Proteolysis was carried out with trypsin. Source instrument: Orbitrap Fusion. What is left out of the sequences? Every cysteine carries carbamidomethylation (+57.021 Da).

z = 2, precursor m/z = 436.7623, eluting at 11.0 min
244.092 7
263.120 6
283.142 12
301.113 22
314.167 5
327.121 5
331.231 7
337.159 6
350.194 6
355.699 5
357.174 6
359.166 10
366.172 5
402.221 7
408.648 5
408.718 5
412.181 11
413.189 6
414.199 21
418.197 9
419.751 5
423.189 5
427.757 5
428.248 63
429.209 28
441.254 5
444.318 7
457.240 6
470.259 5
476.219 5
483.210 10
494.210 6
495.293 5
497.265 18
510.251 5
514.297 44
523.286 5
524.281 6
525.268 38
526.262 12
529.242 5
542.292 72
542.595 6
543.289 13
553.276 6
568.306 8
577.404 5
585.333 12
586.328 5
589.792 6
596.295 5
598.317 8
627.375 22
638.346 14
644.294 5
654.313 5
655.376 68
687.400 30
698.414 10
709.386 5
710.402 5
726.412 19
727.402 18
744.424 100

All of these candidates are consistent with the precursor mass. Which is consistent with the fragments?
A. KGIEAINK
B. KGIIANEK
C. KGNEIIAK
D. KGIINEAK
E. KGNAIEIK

Candidate C.

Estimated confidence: high
Assigned peaks:
331.231: y3
444.318: y4
687.400: y6
744.424: y7
429.209: b4
542.292: b5
655.376: b6
726.412: b7
727.402: y7-NH3
283.142: b3-NH3
412.181: b4-NH3
524.281: b5-H2O
525.268: b5-NH3
638.346: b6-NH3
709.386: b7-NH3
514.297: a5
698.414: a7
427.757: parent-H2O²⁺
428.248: parent-NH3²⁺
244.092: int(NE)
301.113: int(GNE)
357.174: int(NEI)
414.199: int(GNEI)
470.259: int(NEII)